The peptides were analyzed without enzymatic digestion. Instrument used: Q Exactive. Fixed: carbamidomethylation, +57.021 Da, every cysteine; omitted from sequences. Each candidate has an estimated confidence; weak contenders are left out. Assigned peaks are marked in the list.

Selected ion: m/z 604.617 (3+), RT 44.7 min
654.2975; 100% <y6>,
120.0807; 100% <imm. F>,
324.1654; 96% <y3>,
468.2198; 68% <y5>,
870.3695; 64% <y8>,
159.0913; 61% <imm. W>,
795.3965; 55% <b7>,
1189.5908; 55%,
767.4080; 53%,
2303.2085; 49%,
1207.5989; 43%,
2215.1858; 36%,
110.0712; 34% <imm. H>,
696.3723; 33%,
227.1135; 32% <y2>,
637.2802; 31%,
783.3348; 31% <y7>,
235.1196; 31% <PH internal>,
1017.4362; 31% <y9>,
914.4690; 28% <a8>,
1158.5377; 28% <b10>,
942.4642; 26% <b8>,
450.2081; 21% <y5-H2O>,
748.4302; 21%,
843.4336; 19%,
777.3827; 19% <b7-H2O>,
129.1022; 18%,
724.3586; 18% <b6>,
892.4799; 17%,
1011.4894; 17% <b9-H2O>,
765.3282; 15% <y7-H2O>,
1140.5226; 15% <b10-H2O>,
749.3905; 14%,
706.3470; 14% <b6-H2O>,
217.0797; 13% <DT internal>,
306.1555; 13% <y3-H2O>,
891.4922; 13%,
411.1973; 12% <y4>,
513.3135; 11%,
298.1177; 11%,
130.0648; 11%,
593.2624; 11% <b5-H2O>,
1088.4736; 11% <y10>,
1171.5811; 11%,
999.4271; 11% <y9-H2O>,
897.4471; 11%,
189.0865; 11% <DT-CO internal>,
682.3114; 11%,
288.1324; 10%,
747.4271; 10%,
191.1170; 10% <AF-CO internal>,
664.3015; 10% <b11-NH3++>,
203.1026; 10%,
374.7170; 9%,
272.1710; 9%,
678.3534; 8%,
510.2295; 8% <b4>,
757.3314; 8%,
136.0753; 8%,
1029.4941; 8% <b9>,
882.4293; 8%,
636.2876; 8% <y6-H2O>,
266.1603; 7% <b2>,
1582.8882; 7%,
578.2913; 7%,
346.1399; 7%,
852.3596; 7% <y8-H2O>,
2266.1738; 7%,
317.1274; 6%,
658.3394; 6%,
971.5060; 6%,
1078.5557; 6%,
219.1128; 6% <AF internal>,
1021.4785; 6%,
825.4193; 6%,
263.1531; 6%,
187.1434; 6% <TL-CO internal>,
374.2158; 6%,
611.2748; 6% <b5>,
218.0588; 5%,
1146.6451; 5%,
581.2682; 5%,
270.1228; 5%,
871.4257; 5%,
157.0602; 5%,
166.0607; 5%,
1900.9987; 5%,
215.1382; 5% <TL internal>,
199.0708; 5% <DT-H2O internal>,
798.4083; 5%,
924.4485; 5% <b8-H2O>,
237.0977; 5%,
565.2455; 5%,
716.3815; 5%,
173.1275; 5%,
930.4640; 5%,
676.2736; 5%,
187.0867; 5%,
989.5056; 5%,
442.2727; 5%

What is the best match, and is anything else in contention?
HKEDTLAFSEWGSPHA
Estimated probability: 0.99

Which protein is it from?
Pancreatic polypeptide prohormone (PPY, P01298, Homo sapiens), residues 69 to 84.

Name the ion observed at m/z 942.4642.
The peak at m/z 942.4642 is assigned to b8, which represents the first 8 residues (HKEDTLAF), charge 1+.